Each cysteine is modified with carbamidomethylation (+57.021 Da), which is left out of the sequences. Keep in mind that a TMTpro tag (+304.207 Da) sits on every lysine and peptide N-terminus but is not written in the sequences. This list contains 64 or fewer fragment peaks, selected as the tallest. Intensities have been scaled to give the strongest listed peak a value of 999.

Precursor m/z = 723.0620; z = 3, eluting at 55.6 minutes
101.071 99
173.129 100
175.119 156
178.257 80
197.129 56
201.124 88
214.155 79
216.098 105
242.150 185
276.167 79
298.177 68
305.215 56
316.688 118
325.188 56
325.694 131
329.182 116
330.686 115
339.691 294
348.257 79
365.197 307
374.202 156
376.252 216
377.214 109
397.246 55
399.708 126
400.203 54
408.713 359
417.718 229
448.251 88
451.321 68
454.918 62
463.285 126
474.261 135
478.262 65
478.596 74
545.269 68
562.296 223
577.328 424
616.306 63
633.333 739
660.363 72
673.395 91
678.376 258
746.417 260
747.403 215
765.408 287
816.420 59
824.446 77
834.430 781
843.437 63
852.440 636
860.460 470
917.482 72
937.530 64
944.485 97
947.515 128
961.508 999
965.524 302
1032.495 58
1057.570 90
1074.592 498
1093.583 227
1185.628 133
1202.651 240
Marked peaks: {"175.119": "y1", "276.167": "y2", "377.214": "y3", "448.251": "y4", "562.296": "y5", "633.333": "y6", "746.417": "y7", "860.460": "y8", "961.508": "y9", "1074.592": "y10", "1202.651": "y11", "376.252": "b1", "463.285": "b2", "577.328": "b3", "678.376": "b4", "765.408": "b5", "852.440": "b6", "965.524": "b7", "1093.583": "b8", "545.269": "y5-NH3", "616.306": "y6-NH3", "365.197": "y7-NH3^2", "843.437": "y8-NH3", "944.485": "y9-NH3", "1057.570": "y10-NH3", "1185.628": "y11-NH3", "660.363": "b4-H2O", "747.403": "b5-H2O", "834.430": "b6-H2O", "947.515": "b7-H2O", "348.257": "a1", "824.446": "a6", "937.530": "a7", "173.129": "SL-CO internal", "201.124": "SL internal", "214.155": "LQ-CO internal", "216.098": "NT internal", "242.150": "LQ internal", "329.182": "SLQ internal", "101.071": "immonium Q", "305.215": "whole tag"}
Call: ASNTSSLQITNIANATTR (secure, 99%)
Chemical formula: C83[13C]7H156N26[15N]2O33
Error: +3.5 ppm
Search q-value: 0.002
Taxon: Mus musculus
Residues whose order the peaks leave open: none

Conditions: The sample was sourced from Mus musculus. Recorded for this sample: material: heart. enzyme=trypsin. Spectra from Orbitrap Fusion Lumos, fragmentation method HCD.